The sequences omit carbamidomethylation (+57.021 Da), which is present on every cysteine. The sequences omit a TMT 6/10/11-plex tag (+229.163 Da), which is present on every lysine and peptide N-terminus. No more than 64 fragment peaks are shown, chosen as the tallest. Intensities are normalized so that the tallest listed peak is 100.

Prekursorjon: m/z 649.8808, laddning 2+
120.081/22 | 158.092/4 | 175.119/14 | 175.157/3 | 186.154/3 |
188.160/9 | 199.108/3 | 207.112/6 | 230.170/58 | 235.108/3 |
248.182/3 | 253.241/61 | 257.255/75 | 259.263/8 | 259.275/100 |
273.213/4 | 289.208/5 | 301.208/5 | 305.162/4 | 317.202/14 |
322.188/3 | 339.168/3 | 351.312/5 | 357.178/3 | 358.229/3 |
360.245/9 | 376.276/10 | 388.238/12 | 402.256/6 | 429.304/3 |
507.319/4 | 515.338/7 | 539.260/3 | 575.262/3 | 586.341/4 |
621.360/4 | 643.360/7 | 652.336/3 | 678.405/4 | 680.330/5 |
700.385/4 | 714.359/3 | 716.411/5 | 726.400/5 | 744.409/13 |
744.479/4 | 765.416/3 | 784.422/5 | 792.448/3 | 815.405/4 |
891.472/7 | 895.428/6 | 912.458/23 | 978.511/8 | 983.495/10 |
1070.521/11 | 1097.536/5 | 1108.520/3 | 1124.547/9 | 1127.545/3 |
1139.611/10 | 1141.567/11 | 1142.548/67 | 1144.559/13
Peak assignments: 376.276: y1 +K, 507.319: y2 +M, 621.360: y3 +N, 784.422: y4 +Y, 301.208: b1 +A, 402.256: b2 +T, 515.338: b3 +L, 678.405: b4 +Y, 792.448: b5 +N, 273.213: a1, 230.170: tag ion
Putative peptide: ATLYNMK [90%]
Error: +0.0 ppm
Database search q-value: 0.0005
Protein's organism: Mytilus galloprovincialis
Residues whose order the peaks leave open: none
Apparently also in the isolation window: SAPTGTFSFR/2 at m/z 650.35, with 175.119: y1, 322.188: y2, 388.238: b2, 586.341: b4, 643.360: b5, 714.359: y6, 744.409: b6, 815.405: y7, 912.458: y8, 978.511: b8, 983.495: y9

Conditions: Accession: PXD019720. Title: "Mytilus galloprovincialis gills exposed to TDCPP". Biological source: Mytilus galloprovincialis. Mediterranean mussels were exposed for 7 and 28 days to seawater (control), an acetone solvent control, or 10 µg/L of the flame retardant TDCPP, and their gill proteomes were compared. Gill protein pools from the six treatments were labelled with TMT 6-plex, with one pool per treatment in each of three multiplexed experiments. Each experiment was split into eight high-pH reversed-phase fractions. Experimental condition: run type: fraction series; material: gills; mixed conditions: control, solvent control (acetone) and TDCPP 10 µg/L at 7 and 28 days; extract: high pH reversed-phase peptide fraction; fraction: fraction 7. Protease: trypsin. Instrument | LTQ Orbitrap Elite.